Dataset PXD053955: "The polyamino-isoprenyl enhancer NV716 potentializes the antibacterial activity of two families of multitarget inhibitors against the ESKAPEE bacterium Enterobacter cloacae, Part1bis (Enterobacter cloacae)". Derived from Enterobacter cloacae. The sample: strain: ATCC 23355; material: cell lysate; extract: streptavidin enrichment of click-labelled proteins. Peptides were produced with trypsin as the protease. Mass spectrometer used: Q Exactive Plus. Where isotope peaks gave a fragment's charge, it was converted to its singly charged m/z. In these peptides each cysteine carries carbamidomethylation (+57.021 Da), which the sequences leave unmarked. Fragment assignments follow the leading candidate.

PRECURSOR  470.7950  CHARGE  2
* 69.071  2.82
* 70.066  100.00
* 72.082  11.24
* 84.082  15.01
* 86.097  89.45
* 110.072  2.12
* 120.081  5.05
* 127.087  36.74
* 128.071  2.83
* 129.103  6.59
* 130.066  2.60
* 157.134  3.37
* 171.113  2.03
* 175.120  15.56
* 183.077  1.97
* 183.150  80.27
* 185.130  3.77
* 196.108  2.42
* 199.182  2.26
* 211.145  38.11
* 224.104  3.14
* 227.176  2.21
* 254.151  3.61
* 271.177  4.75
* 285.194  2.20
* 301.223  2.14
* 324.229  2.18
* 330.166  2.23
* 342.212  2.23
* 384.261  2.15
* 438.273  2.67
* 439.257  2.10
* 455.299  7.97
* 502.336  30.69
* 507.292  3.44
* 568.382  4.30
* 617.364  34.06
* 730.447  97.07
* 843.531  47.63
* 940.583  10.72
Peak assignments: y1 175.120; y4 502.336; y5 617.364; y6 730.447; y7 843.531; b2 211.145; b3 324.229; b4 439.257; y2-NH3 271.177; y3-NH3 384.261; a2 183.150; prec 940.583; internal-LL-CO 199.182; internal-LL 227.176; internal-LDT 330.166; immonium P 70.066; immonium L/I 86.097
Best match: PLLDTLLR
Match probability: 99%
Mods: none
Formula: C43H77N11O12
Error: +0.1 ppm
Cleavages seen: 5 of 7
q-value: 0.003